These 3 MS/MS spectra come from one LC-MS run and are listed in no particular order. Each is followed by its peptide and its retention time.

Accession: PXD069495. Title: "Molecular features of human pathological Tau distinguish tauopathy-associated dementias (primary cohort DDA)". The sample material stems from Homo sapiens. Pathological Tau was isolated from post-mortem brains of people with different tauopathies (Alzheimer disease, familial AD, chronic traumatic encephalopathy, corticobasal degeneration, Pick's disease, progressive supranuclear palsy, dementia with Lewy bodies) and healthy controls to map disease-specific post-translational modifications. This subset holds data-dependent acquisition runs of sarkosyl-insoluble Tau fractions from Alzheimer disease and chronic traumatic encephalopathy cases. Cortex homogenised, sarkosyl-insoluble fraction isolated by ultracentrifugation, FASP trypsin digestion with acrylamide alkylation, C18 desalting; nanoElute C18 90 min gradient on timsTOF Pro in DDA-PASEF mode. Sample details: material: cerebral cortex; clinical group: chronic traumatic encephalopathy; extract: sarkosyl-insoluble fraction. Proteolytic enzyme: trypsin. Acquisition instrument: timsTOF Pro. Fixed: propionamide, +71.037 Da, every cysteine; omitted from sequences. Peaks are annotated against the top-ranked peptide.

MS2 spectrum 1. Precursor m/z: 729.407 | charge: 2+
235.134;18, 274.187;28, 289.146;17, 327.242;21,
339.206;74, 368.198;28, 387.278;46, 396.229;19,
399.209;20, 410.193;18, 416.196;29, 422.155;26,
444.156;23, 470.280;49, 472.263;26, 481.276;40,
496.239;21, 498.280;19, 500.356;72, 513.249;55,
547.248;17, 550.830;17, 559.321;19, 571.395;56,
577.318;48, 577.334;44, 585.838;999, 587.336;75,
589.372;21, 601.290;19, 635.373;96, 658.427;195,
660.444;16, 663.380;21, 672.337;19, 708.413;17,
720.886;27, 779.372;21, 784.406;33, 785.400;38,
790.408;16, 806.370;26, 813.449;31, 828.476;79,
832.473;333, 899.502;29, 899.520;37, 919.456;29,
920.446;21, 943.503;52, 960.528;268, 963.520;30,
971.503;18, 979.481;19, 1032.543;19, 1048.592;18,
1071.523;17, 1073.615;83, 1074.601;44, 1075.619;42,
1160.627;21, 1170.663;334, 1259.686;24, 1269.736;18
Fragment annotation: 274.187 = y2; 339.206 = int(PLQ); 387.278 = y3; 416.196 = int(LQC); 470.280 = a5; 472.263 = y8-NH3²⁺; 498.280 = b5; 500.356 = y4; 513.249 = int(PLQC); 571.395 = y5; 577.318 = y10-NH3²⁺; 585.838 = y10²⁺; 635.373 = y11²⁺; 658.427 = y6; 720.886 = prec-NH3²⁺; 832.473 = y7; 943.503 = y8-NH3; 960.528 = y8; 1071.523 = b10; 1073.615 = y9; 1170.663 = y10; 1269.736 = y11
Proposed peptides:
* MGVPLQCSALLVR, 99%
Eluted at 70.6 min

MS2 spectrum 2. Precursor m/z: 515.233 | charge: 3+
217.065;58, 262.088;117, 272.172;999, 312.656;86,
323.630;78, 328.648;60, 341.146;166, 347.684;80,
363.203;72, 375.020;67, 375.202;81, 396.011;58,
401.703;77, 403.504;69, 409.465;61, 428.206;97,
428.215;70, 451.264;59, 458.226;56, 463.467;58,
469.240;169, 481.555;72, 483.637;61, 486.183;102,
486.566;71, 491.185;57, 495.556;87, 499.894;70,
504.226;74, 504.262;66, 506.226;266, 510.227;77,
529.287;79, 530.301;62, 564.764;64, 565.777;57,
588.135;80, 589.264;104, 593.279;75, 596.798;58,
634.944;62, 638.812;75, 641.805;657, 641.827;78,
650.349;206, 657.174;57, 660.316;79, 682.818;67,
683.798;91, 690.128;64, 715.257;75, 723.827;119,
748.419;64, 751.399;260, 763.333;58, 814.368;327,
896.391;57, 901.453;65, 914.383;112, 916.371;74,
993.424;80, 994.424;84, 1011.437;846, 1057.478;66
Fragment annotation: 262.088 = b2; 272.172 = y2; 341.146 = int(PGAD); 428.206 = y13³⁺; 469.240 = int(PGADK); 486.183 = int(PASDD); 564.764 = y11²⁺; 589.264 = y5; 593.279 = y12²⁺; 641.805 = y13²⁺; 814.368 = y8; 1057.478 = y10
Proposed peptides:
* SCPGADKGPASDDPR, 99%
Eluted at 9.4 min

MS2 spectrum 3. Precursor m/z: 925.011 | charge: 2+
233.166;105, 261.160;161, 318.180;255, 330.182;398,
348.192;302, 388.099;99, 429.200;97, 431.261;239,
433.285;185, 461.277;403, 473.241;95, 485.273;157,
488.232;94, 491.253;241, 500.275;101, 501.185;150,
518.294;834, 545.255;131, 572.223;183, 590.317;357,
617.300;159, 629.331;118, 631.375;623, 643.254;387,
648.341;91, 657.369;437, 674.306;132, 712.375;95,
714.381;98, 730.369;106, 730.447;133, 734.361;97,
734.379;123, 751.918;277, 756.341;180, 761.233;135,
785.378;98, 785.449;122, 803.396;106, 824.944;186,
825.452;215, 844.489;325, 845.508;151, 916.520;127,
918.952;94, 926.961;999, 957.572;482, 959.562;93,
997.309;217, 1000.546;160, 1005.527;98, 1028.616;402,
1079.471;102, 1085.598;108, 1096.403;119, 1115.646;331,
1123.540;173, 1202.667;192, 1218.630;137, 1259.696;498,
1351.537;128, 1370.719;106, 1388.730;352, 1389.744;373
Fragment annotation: 233.166 = int(FL-CO); 261.160 = int(FL); 318.180 = y3; 330.182 = b3-H2O; 348.192 = b3; 431.261 = y4; 461.277 = b4; 491.253 = int(TFLE); 500.275 = y5-H2O; 518.294 = y5; 590.317 = b5; 629.331 = b6-H2O; 631.375 = y6; 730.447 = y7; 734.379 = b7; 803.396 = b8-H2O; 824.944 = y16²⁺; 825.452 = y16²⁺ 13C; 844.489 = y8; 957.572 = y9; 1005.527 = b10; 1028.616 = y10; 1115.646 = y11; 1202.667 = y12; 1218.630 = b12; 1259.696 = y13; 1370.719 = y14-H2O; 1388.730 = y14; 1389.744 = y14 13C
Proposed peptides:
* VTFLEGSSALNVLSLNGK, 99%
Eluted at 88.1 min